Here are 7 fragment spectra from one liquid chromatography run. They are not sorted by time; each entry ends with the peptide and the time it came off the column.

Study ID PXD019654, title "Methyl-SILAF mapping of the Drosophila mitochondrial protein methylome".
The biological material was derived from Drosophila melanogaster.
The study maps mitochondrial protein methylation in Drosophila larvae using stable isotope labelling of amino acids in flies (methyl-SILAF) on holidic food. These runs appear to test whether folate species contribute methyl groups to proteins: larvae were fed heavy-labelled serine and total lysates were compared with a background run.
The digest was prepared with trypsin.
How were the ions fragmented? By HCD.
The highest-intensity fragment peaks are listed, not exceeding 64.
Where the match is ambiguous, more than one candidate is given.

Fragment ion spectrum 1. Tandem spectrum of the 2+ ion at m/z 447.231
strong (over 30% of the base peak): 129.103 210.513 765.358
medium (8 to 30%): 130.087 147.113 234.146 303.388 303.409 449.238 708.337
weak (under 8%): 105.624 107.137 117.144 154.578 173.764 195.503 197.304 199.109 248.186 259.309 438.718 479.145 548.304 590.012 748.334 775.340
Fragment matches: 147.113 [y(1) +K], 234.146 [y(2) +S], 449.238 [y(4) +TN], 548.304 [y(5) +V], 708.337 [y(6) +C[Carbamidomethyl]], 765.358 [y(7) +G], 129.103 [y(1)-H2O], 130.087 [y(1)-NH3], 748.334 [y(7)-NH3], 438.718 [precursor-NH3++]
Hits: {"KGC[Carbamidomethyl]VTNSK": "secure"}
RT: 23.4 min

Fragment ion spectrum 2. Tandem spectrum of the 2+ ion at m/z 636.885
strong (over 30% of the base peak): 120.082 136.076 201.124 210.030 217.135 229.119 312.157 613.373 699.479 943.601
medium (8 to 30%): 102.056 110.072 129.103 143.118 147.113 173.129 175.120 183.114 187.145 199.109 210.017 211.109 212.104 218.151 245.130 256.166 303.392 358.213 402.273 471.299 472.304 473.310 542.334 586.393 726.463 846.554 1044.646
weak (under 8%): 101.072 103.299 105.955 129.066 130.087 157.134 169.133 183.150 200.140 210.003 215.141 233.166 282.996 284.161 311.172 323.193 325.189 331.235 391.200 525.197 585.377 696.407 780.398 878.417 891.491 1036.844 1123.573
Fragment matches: 147.113 [y(1) +K], 218.151 [y(2) +A], 331.235 [y(3) +I], 402.273 [y(4) +A], 473.310 [y(5) +A], 586.393 [y(6) +L], 699.479 [y(7) +L], 846.554 [y(8) +F], 943.601 [y(9) +P], 472.304 [y(9)++], 1044.646 [y(10) +T], 229.119 [b(2) +EV], 129.103 [y(1)-H2O], 130.087 [y(1)-NH3], 200.140 [y(2)-H2O], 211.109 [b(2)-H2O], 312.157 [b(3)-H2O], 102.056 [a(1)], 201.124 [a(2)], 199.109 [internal-TP], 217.135 [internal-PF-CO], 245.130 [internal-PF], 256.166 [internal-LAA], 358.213 [internal-PFL], 471.299 [internal-PFLL], 542.334 [internal-PFLLA], 613.373 [internal-PFLLAA], 120.082 [imm F]
Hits: {"EVTPFLLAAIAK": "secure"}
RT: 136.7 min

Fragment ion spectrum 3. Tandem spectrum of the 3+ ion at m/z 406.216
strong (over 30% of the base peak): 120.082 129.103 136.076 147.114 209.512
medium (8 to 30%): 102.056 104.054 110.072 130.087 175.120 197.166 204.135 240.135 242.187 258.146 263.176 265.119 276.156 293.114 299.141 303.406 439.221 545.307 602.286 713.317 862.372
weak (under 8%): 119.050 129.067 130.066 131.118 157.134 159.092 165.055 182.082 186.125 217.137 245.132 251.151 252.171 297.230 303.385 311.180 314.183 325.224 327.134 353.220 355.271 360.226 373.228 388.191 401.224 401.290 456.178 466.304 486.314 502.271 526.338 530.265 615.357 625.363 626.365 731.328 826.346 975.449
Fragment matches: 147.114 [y(1) +K], 276.156 [y(2) +E], 439.221 [y(3) +Y], 602.286 [y(4) +Y], 731.328 [y(5) +E], 862.372 [y(6) +M], 975.449 [y(7) +I], 242.187 [b(2) +LK], 355.271 [b(3) +I], 486.314 [b(4) +M], 615.357 [b(5) +E], 129.103 [y(1)-H2O], 130.087 [y(1)-NH3], 258.146 [y(2)-H2O], 713.317 [y(5)-H2O], 217.137 [internal-IM-CO], 245.132 [internal-IM], 265.119 [internal-EY-CO], 293.114 [internal-EY], 299.141 [internal-YY-CO], 327.134 [internal-YY], 373.228 [internal-KIM], 456.178 [internal-EYY], 502.271 [internal-KIME], 102.056 [imm E], 104.054 [imm M], 136.076 [imm Y]
Hits: {"LKIMEYYEK": "secure"}
RT: 85.4 min

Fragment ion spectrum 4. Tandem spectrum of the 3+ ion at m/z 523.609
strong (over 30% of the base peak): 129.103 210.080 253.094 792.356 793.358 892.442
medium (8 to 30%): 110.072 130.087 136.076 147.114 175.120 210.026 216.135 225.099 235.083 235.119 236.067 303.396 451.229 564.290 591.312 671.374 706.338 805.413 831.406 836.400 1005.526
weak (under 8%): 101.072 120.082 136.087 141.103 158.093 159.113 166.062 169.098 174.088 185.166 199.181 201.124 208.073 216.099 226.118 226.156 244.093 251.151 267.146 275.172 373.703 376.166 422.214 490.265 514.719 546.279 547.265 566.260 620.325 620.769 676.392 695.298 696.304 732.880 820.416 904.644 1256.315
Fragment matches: 147.114 [y(1) +K], 275.172 [y(3) +GA], 490.265 [y(5) +SQ], 591.312 [y(6) +T], 706.338 [y(7) +D], 805.413 [y(8) +V], 892.442 [y(9) +S], 1005.526 [y(10) +I], 620.325 [y(12)++ +PH], 564.290 [b(5)], 129.103 [y(1)-H2O], 130.087 [y(1)-NH3], 201.124 [y(2)-NH3], 546.279 [b(5)-H2O], 547.265 [b(5)-NH3], 373.703 [b(7)-H2O++], 174.088 [a(2)], 101.072 [imm Q], 110.072 [imm H]
Hits: {"NSKPHISVDTSQGAK": "secure"}
RT: 49.2 min

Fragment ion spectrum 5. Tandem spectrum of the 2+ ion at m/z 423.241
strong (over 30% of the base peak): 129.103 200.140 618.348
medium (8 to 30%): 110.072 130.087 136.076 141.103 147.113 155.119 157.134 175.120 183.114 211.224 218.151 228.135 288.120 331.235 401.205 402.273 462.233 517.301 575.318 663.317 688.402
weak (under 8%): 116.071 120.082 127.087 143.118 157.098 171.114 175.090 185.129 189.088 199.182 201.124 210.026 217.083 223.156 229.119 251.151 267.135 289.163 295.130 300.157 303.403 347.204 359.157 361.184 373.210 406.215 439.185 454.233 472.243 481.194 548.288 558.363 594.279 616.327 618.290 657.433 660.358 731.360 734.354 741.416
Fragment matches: 147.113 [y(1) +K], 218.151 [y(2) +A], 331.235 [y(3) +L], 402.273 [y(4) +A], 517.301 [y(5) +D], 618.348 [y(6) +T], 228.135 [b(2) +NI], 129.103 [y(1)-H2O], 130.087 [y(1)-NH3], 201.124 [y(2)-NH3], 200.140 [a(2)], 157.134 [internal-AL-CO], 185.129 [internal-AL], 189.088 [internal-TD-CO], 217.083 [internal-TD], 288.120 [internal-TDA], 300.157 [internal-DAL], 401.205 [internal-ITDA]
Hits: {"NITDALAK": "secure"}
Looks chimeric with: GVLLDTAR, charge 2, m/z 422.75; its peaks: 157.098 [b(2)], 175.120 [y(1)], 347.204 [y(3)], 462.233 [y(4)], 575.318 [y(5)], 688.402 [y(6)]
RT: 71.2 min

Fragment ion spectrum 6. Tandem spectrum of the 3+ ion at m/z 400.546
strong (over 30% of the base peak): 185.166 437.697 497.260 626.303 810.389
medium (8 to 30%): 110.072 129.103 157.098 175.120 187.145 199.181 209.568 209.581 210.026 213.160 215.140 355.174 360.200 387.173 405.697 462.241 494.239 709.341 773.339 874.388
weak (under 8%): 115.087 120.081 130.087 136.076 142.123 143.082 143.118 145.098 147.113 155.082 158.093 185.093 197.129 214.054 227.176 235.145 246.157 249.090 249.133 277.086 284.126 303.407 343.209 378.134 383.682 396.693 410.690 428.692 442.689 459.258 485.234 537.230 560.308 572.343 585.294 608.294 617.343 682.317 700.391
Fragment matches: 175.120 [y(1) +R], 246.157 [y(2) +A], 360.200 [y(3) +N], 497.260 [y(4) +H], 249.133 [y(4)++], 626.303 [y(5) +E], 773.339 [y(6) +M[Oxidation]], 387.173 [y(6)++], 874.388 [y(7) +T], 437.697 [y(7)++], 494.239 [y(8)++ +I], 213.160 [b(2) +VI], 158.093 [y(1)-NH3], 608.294 [y(5)-H2O], 709.341 [y(6)-CH4SO], 355.174 [y(6)-CH4SO++], 810.389 [y(7)-CH4SO], 405.697 [y(7)-CH4SO++], 428.692 [y(7)-H2O++], 462.241 [y(8)-CH4SO++], 485.234 [y(8)-H2O++], 185.166 [a(2)], 187.145 [internal-IT-CO], 197.129 [internal-IT-H2O], 199.181 [internal-II-CO], 215.140 [internal-IT], 227.176 [internal-II], 249.090 [internal-TM[Oxidation]], 277.086 [internal-M[Oxidation]E], 378.134 [internal-TM[Oxidation]E], 110.072 [imm H]
Hits: {"VIITM[Oxidation]EHNAR": "secure"}
RT: 48.7 min

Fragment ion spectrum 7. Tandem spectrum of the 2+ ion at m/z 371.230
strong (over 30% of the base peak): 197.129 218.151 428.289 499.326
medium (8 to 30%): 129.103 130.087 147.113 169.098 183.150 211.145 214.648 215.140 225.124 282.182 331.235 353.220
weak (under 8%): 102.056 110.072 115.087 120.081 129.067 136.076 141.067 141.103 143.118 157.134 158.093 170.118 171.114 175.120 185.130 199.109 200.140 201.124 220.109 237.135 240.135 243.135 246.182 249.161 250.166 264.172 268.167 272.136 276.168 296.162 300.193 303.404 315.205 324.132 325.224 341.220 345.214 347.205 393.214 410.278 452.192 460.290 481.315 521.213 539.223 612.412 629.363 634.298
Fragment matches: 147.113 [y(1) +K], 218.151 [y(2) +A], 331.235 [y(3) +L], 428.289 [y(4) +P], 214.648 [y(4)++], 499.326 [y(5) +A], 250.166 [y(5)++], 612.412 [y(6) +L], 243.135 [b(2) +EL], 129.103 [y(1)-H2O], 130.087 [y(1)-NH3], 200.140 [y(2)-H2O], 201.124 [y(2)-NH3], 410.278 [y(4)-H2O], 225.124 [b(2)-H2O], 296.162 [b(3)-H2O], 393.214 [b(4)-H2O], 102.056 [a(1)], 215.140 [a(2)], 141.103 [internal-AP-CO], 157.134 [internal-LA-CO], 169.098 [internal-AP], 183.150 [internal-PL-CO], 185.130 [internal-LA], 211.145 [internal-PL], 282.182 [internal-LAP], 353.220 [internal-APLA]
Hits: {"ELAPLAK": "secure"}
Looks chimeric with: DAHQSLLATR, charge 3, m/z 371.20; its peaks: 175.120 [y(1)], 276.168 [y(2)], 324.132 [b(3)], 347.205 [y(3)], 452.192 [b(4)], 460.290 [y(4)], 539.223 [b(5)]
RT: 62.7 min